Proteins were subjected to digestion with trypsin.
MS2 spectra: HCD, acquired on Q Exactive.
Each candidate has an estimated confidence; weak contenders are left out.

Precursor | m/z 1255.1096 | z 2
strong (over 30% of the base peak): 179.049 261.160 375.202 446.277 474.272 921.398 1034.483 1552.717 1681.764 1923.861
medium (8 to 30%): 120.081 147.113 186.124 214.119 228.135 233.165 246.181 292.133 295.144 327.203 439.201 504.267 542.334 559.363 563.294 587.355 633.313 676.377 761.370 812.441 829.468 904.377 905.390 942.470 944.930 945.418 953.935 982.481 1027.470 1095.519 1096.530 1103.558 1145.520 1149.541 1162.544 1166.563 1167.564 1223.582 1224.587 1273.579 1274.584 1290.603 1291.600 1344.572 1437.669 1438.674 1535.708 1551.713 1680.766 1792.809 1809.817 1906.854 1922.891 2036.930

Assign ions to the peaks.
147.113  y1
246.181  y2
504.267  y4
633.313  y5
761.370  y6
921.398  y7
1034.483  y8
1162.544  y9
1290.603  y10
1437.669  y11
1551.713  y12
1680.766  y13
261.160  b2
375.202  b3
474.272  b4
587.355  b5
904.377  y7-NH3
1145.520  y9-NH3
1273.579  y10-NH3
233.165  a2
446.277  a4
559.363  a5
186.124  NV-CO internal
214.119  NV internal
228.135  LN internal
327.203  LNV internal
120.081  imm. F
1274.584  y10-NH3 isotope
1291.600  y10 isotope
1438.674  y11 isotope
1681.764  y13 isotope

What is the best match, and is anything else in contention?
FLNVINQENFQQIC(cam)QEEEVK
How sure: 99%

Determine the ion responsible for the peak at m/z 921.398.
m/z 921.398 is assigned as y7, that is, the last 7 residues (CQEEEVK), charge 1+.

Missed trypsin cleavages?
No, none.

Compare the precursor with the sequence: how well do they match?
We calculate m/z 1255.1050, so the error is +3.6 ppm.